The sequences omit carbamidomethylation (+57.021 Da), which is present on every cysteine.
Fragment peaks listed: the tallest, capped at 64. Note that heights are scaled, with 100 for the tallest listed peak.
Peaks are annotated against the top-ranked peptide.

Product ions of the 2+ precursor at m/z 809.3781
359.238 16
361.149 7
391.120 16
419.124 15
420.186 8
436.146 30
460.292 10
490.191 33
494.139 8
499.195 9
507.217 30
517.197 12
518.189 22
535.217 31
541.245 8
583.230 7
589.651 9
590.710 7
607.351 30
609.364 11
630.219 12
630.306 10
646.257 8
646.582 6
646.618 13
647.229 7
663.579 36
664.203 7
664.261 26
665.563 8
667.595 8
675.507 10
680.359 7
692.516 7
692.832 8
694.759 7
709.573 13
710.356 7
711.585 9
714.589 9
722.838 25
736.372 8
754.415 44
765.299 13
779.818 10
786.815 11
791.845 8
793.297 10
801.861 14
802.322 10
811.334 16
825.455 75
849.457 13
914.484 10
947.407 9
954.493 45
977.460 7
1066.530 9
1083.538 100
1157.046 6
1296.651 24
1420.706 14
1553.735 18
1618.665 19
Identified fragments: 359.238 (y3) | 460.292 (y4) | 607.351 (y5) | 754.415 (y6) | 825.455 (y7) | 954.493 (y8) | 1083.538 (y9) | 1296.651 (y11) | 436.146 (b4) | 535.217 (b5) | 664.261 (b6) | 793.297 (b7) | 1066.530 (y9-NH3) | 419.124 (b4-NH3) | 517.197 (b5-H2O) | 518.189 (b5-NH3) | 646.257 (b6-H2O) | 647.229 (b6-NH3) | 947.407 (b9-CH4SO) | 507.217 (a5) | 765.299 (a7) | 361.149 (int M[+15.9949]NV) | 490.191 (int M[+15.9949]NVE)
Proposed sequence: SSM[+15.9949]NVEEAFFTLAR
Confidence: near certain
Calculated monoisotopic mass: 1616.7505 Da; Precursor mass error: -5.4 ppm; Observed mass: 1616.742 Da

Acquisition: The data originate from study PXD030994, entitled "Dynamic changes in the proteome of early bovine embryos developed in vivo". Source species: Bos taurus. The study follows proteome changes across preimplantation development of bovine embryos produced in vivo in superovulated, inseminated donor cows. Pools of embryos at successive stages (8-12 cell, morula, compact morula, blastocyst in these runs) were compared by label-free spectral counting, with pairwise comparisons between consecutive stages. Sample details: strain: Holstein (donor dams); material: pooled embryos; setting: developed in vivo; time: blastocyst. Proteins were digested with trypsin. MS/MS acquired on timsTOF Pro.